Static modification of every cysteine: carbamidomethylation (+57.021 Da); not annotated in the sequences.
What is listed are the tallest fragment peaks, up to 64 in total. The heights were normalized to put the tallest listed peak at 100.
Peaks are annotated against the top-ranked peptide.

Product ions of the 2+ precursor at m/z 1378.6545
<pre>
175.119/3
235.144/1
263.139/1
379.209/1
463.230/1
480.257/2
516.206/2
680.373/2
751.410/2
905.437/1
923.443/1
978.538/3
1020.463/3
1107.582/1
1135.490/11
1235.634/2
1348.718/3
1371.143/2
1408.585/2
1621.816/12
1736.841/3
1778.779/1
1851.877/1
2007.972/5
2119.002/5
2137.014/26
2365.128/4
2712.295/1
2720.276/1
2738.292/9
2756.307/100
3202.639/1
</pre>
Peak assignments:
175.119	y1 +R
379.209	y3 +GF
480.257	y4 +T
680.373	y6 +SI
751.410	y7 +A
978.538	y9 +NL
1107.582	y10 +E
1235.634	y11 +Q
1348.718	y12 +I
1621.816	y15 +GSE
1736.841	y16 +D
1851.877	y17 +D
2007.972	y18 +R
2137.014	y19 +E
2365.128	y21 +LD
263.139	b2 +VY
905.437	b7
1020.463	b8 +D
1135.490	b9 +D
1408.585	b12 +GSE
1778.779	b15 +IQE
463.230	y4-NH3
2119.002	y19-H2O
235.144	a2
2756.307	precursor
516.206	DERD internal
Best hit: VYELDERDDGSEIQENLASITGFR (confident)
Mods: none
Elemental formula: C117H182N32O45
Error: +0.3 ppm
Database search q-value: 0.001
Protein's organism: Spodoptera frugiperda
Neutral mass: 2755.294 Da

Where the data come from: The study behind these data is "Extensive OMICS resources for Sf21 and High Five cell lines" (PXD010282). The study covers Spodoptera frugiperda and Trichoplusia ni. Sample details: strain: Sf21; material: cells; extract: tryptic peptides, high pH reversed-phase prefractionated; method: MaxQuant Andromeda peak list, HCD FTMS. Protease used: trypsin. Where isotope peaks gave a fragment's charge, it was converted to its singly charged m/z.